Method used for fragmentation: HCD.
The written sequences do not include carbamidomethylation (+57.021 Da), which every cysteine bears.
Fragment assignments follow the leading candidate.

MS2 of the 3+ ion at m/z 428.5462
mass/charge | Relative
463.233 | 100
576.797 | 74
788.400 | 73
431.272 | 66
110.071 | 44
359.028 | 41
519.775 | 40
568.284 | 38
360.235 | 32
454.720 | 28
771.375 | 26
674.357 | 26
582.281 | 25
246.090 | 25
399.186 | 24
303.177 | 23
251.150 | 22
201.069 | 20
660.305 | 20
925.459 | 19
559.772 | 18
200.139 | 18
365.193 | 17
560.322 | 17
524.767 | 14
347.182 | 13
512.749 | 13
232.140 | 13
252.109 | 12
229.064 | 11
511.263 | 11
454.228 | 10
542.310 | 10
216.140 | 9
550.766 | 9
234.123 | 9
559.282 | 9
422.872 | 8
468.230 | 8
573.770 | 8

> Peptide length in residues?
11 residues in total.

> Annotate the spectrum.
360.24 is y3 +GRK | 431.27 is y4 +A | 216.14 is y4^2+ | 674.36 is y6 +NE | 788.40 is y7 +N | 925.46 is y8 +H | 463.23 is y8^2+ | 519.78 is y9^2+ +L | 576.80 is y10^2+ +N | 246.09 is b2 +MN | 771.38 is y7-NH3 | 454.23 is y8-H2O^2+ | 454.72 is y8-NH3^2+ | 511.26 is y9-NH3^2+ | 568.28 is y10-NH3^2+ | 229.06 is b2-NH3 | 422.87 is precursor-NH3^3+ | 251.15 is int LH | 252.11 is int HN | 365.19 is int NLH | 110.07 is imm. H

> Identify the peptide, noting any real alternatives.
MNLHNNEAGRK
Reliability: almost certain, 99%

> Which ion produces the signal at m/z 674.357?
Peak at m/z 674.357, assigned y6: the last 6 residues (NEAGRK), charge 1+.

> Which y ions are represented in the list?
y3, y4, y6, y7, y8, y9 and y10.